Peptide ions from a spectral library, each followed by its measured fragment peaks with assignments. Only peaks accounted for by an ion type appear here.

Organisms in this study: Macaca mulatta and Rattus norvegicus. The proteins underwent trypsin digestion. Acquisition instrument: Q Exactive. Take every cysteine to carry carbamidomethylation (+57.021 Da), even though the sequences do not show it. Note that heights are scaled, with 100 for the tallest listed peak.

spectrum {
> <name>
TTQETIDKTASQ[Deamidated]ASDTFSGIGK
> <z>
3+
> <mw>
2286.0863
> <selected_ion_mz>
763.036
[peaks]
  911.441: 100 y9
  204.133: 62 y2
  709.386: 57 y7
  982.480: 54 y10
  824.410: 48 y8
  185.091: 47 b2-18
  230.112: 39 internal-TQ
  608.338: 38 y6
  461.270: 37 y5
  175.107: 33 a2
  201.086: 32 internal-Q[Deamidated]A
  173.091: 31 internal-TA
  374.237: 30 y4
  258.107: 29 internal-QE
  1269.595: 27 y13
  1370.637: 27 y14
  203.102: 25 b2
  240.097: 24 internal-QE-18
  212.102: 23 internal-TQ-18
  217.080: 22 internal-SQ[Deamidated]
  244.127: 15 internal-DK
  330.164: 15 internal-TID
  313.150: 15 b3-18
}
Estimated confidence: very high